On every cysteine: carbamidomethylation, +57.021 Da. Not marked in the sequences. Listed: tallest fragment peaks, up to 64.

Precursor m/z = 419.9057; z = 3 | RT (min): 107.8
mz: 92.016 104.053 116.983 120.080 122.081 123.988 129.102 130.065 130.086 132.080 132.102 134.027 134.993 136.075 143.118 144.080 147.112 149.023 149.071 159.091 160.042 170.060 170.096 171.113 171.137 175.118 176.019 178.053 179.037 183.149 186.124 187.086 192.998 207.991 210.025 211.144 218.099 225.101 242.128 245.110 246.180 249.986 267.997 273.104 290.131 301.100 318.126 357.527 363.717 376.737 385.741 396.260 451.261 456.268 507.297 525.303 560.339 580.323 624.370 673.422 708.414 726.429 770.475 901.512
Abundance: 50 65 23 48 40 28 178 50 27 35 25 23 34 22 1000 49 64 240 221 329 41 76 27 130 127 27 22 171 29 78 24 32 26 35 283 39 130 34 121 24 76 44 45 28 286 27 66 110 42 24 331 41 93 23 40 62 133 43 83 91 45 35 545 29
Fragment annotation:
| m/z | ion |
|---|---|
| 143.118 | a2 |
| 770.475 | y7 |
| 385.741 | y7^2 |
| 159.091 | imm. W |
| 290.131 | internal-WM-28 |
| 129.102 | y1-18 |
| 560.339 | y5 |
| 171.113 | b2 |
| 451.261 | y8^2 |
| 673.422 | y6 |
| 624.370 | internal-PLGKEV |
| 183.149 | internal-PL-28 |
| 246.180 | y2 |
| 318.126 | internal-WM |
| 104.053 | imm. M |
| 147.112 | y1 |
| 525.303 | internal-PLGKE |
| 396.260 | internal-PLGK |
| 211.144 | internal-PL |
| 901.512 | y8 |
| 130.086 | y1-17 |
| 186.124 | internal-GK |
| 376.737 | y7-18^2 |
Leading candidate: GLWMPLGKEVK - 99%
PTMs: none
Molecular formula: C59H96N14O14S
Calculated mass: 1256.6951 Da
Intensity explained: 60%
From protein: Retinitis pigmentosa 9 protein (RP9, Q8TA86)
Protein positions: 91-101
Species: Homo sapiens

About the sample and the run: Species in the dataset: Homo sapiens and Mus musculus. Digestion: trypsin. Acquired on Q Exactive.